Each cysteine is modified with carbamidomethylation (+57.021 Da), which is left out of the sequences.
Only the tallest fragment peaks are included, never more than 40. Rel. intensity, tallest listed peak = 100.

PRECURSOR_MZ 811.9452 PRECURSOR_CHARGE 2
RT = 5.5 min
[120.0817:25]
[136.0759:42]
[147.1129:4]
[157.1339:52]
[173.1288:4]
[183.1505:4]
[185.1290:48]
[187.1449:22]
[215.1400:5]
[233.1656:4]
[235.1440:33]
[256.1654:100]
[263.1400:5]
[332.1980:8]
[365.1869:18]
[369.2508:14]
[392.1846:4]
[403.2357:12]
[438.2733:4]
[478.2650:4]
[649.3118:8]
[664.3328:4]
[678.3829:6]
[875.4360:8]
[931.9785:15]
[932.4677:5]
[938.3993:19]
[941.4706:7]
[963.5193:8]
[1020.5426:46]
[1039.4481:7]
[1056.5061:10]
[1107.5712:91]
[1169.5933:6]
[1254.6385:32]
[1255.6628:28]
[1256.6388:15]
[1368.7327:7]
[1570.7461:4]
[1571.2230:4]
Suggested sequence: ALALFSGGLDSLLSMK
Probability: 0.99
Modifications: none
Molecular formula: C73H123N17O22S
Precursor mass error: +0.6 ppm
Cleavages seen: 10 of 15
Stretches of unproven order: A1-L2, G8-D10, S11-L12, S14-M15
Fragment matches:
256.17 b3
1107.57 y11
157.13 a2
185.13 b2
1020.54 y10
1254.64 y12
120.08 imm(F)
365.19 y3
369.25 b4
963.52 y9
332.20 internal ALF
678.38 y6
147.11 y1
478.27 y4

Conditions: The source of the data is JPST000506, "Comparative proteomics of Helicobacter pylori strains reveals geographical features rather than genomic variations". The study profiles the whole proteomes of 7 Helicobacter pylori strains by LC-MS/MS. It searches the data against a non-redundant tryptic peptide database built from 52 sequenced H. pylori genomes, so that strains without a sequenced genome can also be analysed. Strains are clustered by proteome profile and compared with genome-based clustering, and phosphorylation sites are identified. Sample details: organism: Helicobacter pylori. Cleavage enzyme: trypsin.